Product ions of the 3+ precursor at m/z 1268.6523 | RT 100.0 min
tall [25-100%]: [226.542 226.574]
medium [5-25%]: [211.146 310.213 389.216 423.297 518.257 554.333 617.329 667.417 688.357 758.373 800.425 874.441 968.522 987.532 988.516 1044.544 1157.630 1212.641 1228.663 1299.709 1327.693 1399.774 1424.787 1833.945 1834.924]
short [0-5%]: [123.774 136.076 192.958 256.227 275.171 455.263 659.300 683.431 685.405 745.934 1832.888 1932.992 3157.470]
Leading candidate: IMPIVIFDDPALVGGNGYVGDDFVAAGIIWAVENGAK
Assignment confidence: 90%
Modified residues: none
Formula: C176H267N41O51S
Calculated monoisotopic mass: 3802.9280 Da
Precursor mass error: +1.8 ppm
Bonds covered: 17 of 36
From protein: Serine protease, subtilisin family (SAMN02745226_01890, A0A1M7TDR3)
Protein positions: 258-294
Neutral mass: 3802.935 Da
Order not fixed by the main ion series: I1-I4, F7-D9, P10-A11, L12-V13, G14-V19, G20-V24, G27-I28, G35-K37
Peak assignments: 275.171 (y3); 389.216 (y4); 518.257 (y5); 617.329 (y6); 688.357 (y7); 874.441 (y8); 987.532 (y9); 1157.630 (y11); 1228.663 (y12); 1299.709 (y13); 1832.888 (y18); 455.263 (b4); 554.333 (b5); 667.417 (b6); 1044.544 (b9); 1212.641 (b11); 1424.787 (b13); 211.146 (internal PI); 310.213 (internal PIV); 423.297 (internal PIVI); 136.076 (Imm-Y)

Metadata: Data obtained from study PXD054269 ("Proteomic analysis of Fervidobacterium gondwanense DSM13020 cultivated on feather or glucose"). The biological material was derived from Fervidobacterium gondwanense DSM 13020. Experimental condition: strain: DSM 13020; genome: CP126501. Cleavage enzyme: trypsin. Which instrument? Orbitrap Exploris 480.